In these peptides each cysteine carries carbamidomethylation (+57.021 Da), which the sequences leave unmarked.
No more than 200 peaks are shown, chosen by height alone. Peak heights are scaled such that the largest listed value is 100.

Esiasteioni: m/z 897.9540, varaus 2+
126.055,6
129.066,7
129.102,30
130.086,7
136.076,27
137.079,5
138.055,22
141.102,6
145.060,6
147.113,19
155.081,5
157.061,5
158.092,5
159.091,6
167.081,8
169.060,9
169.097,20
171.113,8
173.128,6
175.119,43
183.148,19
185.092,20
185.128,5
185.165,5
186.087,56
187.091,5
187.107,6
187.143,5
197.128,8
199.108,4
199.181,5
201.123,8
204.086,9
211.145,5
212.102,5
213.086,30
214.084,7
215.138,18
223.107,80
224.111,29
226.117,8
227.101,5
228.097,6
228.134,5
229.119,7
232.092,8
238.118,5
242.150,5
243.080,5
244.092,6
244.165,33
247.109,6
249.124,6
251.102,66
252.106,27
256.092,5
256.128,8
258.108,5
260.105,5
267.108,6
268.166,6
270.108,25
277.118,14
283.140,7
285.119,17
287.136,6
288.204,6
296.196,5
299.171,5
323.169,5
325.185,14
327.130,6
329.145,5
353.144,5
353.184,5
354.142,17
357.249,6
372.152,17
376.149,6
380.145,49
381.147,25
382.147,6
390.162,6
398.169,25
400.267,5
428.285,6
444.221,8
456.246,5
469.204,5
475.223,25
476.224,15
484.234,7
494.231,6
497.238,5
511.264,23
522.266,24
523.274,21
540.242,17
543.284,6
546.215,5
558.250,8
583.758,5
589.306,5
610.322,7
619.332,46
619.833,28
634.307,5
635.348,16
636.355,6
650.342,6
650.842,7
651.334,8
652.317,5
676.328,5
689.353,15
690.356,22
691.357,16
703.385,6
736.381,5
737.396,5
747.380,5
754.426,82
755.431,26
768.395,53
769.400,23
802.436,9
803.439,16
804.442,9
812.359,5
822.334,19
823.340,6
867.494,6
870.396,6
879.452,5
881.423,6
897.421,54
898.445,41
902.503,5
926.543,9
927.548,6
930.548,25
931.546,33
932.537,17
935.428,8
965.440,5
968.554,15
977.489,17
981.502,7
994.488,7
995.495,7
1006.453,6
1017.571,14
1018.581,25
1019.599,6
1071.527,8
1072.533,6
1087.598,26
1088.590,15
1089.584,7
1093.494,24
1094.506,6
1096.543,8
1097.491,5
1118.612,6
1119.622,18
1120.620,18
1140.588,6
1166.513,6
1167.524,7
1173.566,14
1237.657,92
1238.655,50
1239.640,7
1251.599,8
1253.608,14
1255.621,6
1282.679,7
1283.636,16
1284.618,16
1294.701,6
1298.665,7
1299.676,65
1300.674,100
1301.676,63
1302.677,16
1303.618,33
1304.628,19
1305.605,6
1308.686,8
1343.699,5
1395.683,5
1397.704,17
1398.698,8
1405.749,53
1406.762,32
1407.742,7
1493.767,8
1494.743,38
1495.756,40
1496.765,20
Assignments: 129.102 = y1-H2O, 130.086 = y1-NH3, 145.060 = b2, 147.113 = y1, 159.091 = W immonium, 214.084 = b3-H2O, 226.117 = APG internal, 232.092 = b3, 238.118 = ASP-H2O internal, 244.165 = y2, 256.128 = ASP internal, 270.108 = PGD internal, 285.119 = b4-H2O, 323.169 = PAPG internal, 325.185 = NLP internal, 353.184 = SPAP internal, 357.249 = y3, 372.152 = b5-H2O, 390.162 = b5, 469.204 = b6-H2O, 511.264 = LPWN internal, 540.242 = b7-H2O, 558.250 = b7, 610.322 = y11-H2O²⁺, 619.332 = y11²⁺, 619.833 = y11²⁺+i, 737.396 = y6-NH3, 754.426 = y6, 755.431 = y6+i, 968.554 = y8, 1237.657 = y11, 1238.655 = y11+i, 1308.686 = y12, 1405.749 = y13, 1406.762 = y13+i
Sequence: SGSASPAPGDTLPWNLPK
Est. probability: 0.99
Modifications: none
Molecular formula: C80H123N21O26
Precursor error: -0.8 ppm
Explained intensity: 24%
Bond coverage: 10 of 17

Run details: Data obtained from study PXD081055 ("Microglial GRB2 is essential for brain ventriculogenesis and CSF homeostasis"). Origin (species): Mus musculus. Recorded for this sample: material: whole brain; genotype: microglia-specific Grb2 knockout (Cx3cr1-Cre Grb2 fl/fl); health: hydrocephalus. Digested with trypsin. Note that the data were acquired on Q Exactive Plus with HCD fragmentation.